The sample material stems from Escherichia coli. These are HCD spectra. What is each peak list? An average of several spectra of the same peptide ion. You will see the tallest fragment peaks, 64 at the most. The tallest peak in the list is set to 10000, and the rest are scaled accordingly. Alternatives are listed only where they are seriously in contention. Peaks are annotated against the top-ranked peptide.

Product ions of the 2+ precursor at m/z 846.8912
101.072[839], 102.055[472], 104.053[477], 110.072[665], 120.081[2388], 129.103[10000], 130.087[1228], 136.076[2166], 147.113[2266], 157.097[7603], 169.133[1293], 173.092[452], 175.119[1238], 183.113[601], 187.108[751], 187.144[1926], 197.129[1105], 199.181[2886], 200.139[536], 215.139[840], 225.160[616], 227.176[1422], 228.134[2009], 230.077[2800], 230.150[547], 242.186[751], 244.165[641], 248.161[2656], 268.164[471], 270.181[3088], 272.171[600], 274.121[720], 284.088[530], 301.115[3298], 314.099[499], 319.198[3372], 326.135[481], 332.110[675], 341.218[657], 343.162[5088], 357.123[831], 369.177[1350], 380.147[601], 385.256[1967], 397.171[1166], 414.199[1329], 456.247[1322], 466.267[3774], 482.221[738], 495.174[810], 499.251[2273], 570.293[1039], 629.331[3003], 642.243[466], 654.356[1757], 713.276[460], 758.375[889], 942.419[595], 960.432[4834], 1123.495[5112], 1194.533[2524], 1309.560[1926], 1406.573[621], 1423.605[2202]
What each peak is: {"147.113": "y(1) +K", "248.161": "y(2) +T", "319.198": "y(3) +A", "466.267": "y(4) +F", "629.331": "y(5) +Y", "758.375": "y(6) +E", "960.432": "y(8) +DS", "1123.495": "y(9) +Y", "1194.533": "y(10) +A", "1309.560": "y(11) +D", "1423.605": "y(12) +N", "157.097": "b(1) +[Carbamyl]-L", "270.181": "b(2) +I", "499.251": "b(4) +ND", "570.293": "b(5) +A", "130.087": "y(1)-NH3", "230.150": "y(2)-H2O", "414.199": "y(7)-H2O 2+", "942.419": "y(8)-H2O", "1406.573": "y(12)-NH3", "482.221": "b(4)-NH3", "129.103": "a(1)", "242.186": "a(2)", "173.092": "int. AT", "200.139": "int. IN-CO", "228.134": "int. IN", "230.077": "int. ND", "301.115": "int. NDA", "314.099": "int. DSE-H2O", "332.110": "int. DSE", "343.162": "int. IND", "380.147": "int. SEY", "495.174": "int. YDSE", "102.055": "immonium E", "120.081": "immonium F", "136.076": "immonium Y"}
Sequence: [Carbamyl]-LINDAYDSEYFATK (prob. 0.99)
Elemental formula: C76H109N17O27; Calculated monoisotopic mass: 1691.7679 Da; Bond coverage: 12 of 13; Order not shown by the fragments: D7-S8